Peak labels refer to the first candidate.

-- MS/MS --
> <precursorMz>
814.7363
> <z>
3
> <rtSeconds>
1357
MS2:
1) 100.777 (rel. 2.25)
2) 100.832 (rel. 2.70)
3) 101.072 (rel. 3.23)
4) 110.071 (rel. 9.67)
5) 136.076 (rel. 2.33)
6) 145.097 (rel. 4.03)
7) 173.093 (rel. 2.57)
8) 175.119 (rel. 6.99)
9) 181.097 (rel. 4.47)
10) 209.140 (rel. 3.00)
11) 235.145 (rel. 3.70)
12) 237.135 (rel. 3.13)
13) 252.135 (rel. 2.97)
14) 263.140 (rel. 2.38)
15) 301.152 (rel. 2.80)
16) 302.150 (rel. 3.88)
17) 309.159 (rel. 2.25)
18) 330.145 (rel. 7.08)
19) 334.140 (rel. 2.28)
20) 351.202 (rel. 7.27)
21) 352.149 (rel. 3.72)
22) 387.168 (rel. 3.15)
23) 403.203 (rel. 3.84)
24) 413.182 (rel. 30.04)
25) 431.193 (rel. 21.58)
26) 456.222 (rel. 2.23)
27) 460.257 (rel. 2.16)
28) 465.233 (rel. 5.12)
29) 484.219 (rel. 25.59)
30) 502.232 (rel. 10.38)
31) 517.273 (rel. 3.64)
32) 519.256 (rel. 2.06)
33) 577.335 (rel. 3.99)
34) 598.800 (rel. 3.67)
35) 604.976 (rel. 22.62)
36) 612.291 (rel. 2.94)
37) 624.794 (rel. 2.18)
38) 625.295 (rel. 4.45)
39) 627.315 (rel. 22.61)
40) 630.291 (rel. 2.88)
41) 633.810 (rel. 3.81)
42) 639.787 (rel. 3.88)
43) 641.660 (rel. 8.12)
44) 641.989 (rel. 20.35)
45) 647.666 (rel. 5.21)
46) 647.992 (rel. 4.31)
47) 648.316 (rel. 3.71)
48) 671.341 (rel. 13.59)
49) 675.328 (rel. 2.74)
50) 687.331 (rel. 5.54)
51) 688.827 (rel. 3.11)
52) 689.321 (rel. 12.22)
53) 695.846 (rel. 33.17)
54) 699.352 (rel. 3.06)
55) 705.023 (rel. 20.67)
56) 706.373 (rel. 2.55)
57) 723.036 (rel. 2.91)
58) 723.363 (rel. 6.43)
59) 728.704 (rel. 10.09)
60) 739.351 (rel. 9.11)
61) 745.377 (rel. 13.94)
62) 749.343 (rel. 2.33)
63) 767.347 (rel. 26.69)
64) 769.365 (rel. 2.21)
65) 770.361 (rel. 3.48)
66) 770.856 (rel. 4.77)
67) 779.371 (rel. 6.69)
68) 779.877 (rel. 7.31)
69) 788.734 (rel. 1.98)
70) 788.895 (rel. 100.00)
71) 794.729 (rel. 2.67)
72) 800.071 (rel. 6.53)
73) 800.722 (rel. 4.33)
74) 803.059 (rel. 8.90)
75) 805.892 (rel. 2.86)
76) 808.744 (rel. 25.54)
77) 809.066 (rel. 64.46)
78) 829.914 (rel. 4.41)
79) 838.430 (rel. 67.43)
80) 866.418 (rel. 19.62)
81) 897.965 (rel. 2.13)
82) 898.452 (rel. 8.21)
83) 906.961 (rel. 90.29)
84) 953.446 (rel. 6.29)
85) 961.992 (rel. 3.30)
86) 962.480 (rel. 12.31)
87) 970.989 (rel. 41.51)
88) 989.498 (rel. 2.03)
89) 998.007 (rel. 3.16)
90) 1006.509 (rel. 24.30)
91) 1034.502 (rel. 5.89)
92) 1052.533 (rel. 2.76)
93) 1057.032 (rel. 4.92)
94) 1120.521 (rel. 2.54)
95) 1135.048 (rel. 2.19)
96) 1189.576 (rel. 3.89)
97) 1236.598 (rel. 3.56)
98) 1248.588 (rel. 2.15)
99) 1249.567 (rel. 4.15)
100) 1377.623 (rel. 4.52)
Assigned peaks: y1 175.119 | y5 577.335 | y6 706.373 | y8++ 460.257 | y9++ 517.273 | y10++ 598.800 | y11++ 627.315 | y12++ 695.846 | y13++ 745.377 | y14++ 788.895 | y15++ 838.430 | y16++ 906.961 | y17++ 970.989 | y18++ 1006.509 | y19++ 1057.032 | y19+++ 705.023 | y20+++ 728.704 | b3 330.145 | b4 431.193 | b5 502.232 | b6 630.291 | b7 767.347 | b8 866.418 | b9 953.446 | b11 1189.576 | y11-NH3 1236.598 | y12-NH3++ 687.331 | y15-NH3++ 829.914 | y16-NH3++ 898.452 | y17-H2O++ 961.992 | y17-NH3++ 962.480 | b4-H2O 413.182 | b5-H2O 484.219 | b7-H2O 749.343 | b10-H2O 1034.502 | a3 302.150 | a7 739.351 | parent-NH3+++ 809.066 | internal AT-CO 145.097 | internal AT 173.093 | internal HV-CO 209.140 | internal HV 237.135 | internal TAQ 301.152 | imm(Q) 101.072 | imm(H) 110.071 | imm(Y) 136.076
Match: [-17.0265]-QFATAQHVSVHGYNGRETLTSR
Confidence: high
Modifications: cyclisation to pyroglutamate on the N-terminus; Molecular formula: C105H160N34O34; Precursor error: +1.4 ppm; Share of listed intensity explained: 73%; Cleavages seen: 16 of 21; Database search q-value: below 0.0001; Protein match: Uncharacterized protein (Amuc_1656, B2UM31); Residues: 52-73; Protein's organism: Akkermansia muciniphila; Precursor neutral mass: 2441.187 Da

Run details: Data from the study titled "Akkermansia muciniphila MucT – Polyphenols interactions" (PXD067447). Species sampled: Akkermansia muciniphila ATCC BAA-835. Recorded for this sample: strain: MucT (ATCC BAA-835); material: cells; medium: basal medium; treatment: vehicle control; time: 21 h. Digestion of the proteins employed trypsin. The peptide ions were fragmented by HCD; the mass spectrometer was Orbitrap Exploris 480.